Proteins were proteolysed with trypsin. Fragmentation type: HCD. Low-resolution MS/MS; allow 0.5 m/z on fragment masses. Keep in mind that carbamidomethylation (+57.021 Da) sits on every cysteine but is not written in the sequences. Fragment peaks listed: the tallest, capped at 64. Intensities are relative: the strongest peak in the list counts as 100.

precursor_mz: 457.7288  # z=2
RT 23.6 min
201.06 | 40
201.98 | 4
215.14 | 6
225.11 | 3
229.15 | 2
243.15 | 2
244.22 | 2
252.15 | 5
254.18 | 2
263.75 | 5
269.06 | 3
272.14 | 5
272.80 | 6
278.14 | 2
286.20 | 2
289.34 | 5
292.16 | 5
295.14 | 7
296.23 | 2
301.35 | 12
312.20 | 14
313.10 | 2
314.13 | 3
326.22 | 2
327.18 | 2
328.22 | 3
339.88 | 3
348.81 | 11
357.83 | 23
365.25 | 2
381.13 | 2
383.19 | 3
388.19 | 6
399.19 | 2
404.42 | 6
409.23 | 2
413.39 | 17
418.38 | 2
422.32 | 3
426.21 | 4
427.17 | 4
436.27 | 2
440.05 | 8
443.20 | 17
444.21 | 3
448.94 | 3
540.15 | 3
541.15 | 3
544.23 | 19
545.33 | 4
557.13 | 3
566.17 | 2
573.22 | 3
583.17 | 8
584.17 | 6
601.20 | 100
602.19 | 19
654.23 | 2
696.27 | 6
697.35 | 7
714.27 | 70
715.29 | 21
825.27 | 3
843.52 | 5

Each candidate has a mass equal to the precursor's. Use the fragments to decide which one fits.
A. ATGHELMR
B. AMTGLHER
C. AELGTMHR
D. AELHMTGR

AELGTMHR, candidate C. Matched b and y ions stand at 2 for A, 3 for B, 12 for C and 8 for D.

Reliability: secure
What each peak is: {"y2": 312.20, "y3": 443.20, "y4": 544.23, "y5": 601.20, "y5^2+": 301.35, "y6": 714.27, "y6^2+": 357.83, "b2": 201.06, "b3": 314.13, "y2-NH3": 295.14, "y3-NH3": 426.21, "y5-H2O": 583.17, "y6-H2O": 696.27, "y6-NH3": 697.35, "y6-H2O^2+": 348.81, "y7-H2O^2+": 413.39, "a3": 286.20, "y4 iso1": 545.33, "y5 iso1": 602.19, "y6 iso1": 715.29}